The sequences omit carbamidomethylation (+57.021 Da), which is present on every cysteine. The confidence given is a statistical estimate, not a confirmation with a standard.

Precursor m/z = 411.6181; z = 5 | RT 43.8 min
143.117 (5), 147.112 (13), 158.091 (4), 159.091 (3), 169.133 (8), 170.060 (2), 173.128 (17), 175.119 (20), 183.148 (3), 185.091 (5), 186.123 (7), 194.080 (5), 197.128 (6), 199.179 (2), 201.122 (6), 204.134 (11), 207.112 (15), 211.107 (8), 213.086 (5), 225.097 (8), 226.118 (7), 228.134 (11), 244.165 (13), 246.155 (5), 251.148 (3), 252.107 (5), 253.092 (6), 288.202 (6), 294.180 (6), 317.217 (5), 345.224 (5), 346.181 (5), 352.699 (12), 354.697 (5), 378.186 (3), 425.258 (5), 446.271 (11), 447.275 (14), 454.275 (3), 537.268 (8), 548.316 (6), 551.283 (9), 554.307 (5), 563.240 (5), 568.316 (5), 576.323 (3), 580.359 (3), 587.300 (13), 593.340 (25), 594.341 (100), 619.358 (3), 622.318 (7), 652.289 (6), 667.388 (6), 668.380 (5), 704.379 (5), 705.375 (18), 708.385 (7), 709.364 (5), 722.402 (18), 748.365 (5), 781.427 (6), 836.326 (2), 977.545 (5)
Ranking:
1. LPDHSHFDKPVNVNHLGK, 0.90
PTMs: none | Molecular formula: C92H140N28O26 | Calculated mass: 2053.0494 Da | Bonds covered: 8 of 17 | Protein match: Neural-cadherin (MEDL_43753, A0A8S3TQ54) | Protein positions: 1017-1034 | Organism: Mytilus edulis | Order not shown by the fragments: L1-K9, P10-V11
Labelled peaks:
143.117 5 none
147.112 13 y1
158.091 4 none
159.091 3 none
169.133 8 none
170.060 2 none
173.128 17 none
175.119 20 none
183.148 3 a2
185.091 5 none
186.123 7 y2-H2O
194.080 5 none
197.128 6 none
199.179 2 none
201.122 6 none
204.134 11 y2
207.112 15 none
211.107 8 none
213.086 5 none
225.097 8 none
226.118 7 none
228.134 11 none
244.165 13 none
246.155 5 none
251.148 3 none
252.107 5 none
253.092 6 none
288.202 6 none
294.180 6 none
317.217 5 y3
345.224 5 none
346.181 5 none
352.699 12 none
354.697 5 none
378.186 3 none
425.258 5 none
446.271 11 none
447.275 14 none
454.275 3 y4
537.268 8 none
548.316 6 none
551.283 9 none
554.307 5 none
563.240 5 none
568.316 5 y5
576.323 3 none
580.359 3 none
587.300 13 none
593.340 25 none
594.341 100 none
619.358 3 none
622.318 7 none
652.289 6 none
667.388 6 y6
668.380 5 none
704.379 5 none
705.375 18 none
708.385 7 none
709.364 5 none
722.402 18 none
748.365 5 none
781.427 6 y7
836.326 2 none
977.545 5 y9

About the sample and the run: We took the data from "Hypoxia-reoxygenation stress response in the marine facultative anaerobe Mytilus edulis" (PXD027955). The biological material was derived from Mytilus edulis. Experimental condition: material: digestive gland mitochondria; extract: phosphoprotein enrichment; treatment: normoxic control. The peptides result from digestion with trypsin. What were the spectra measured on? Q Exactive.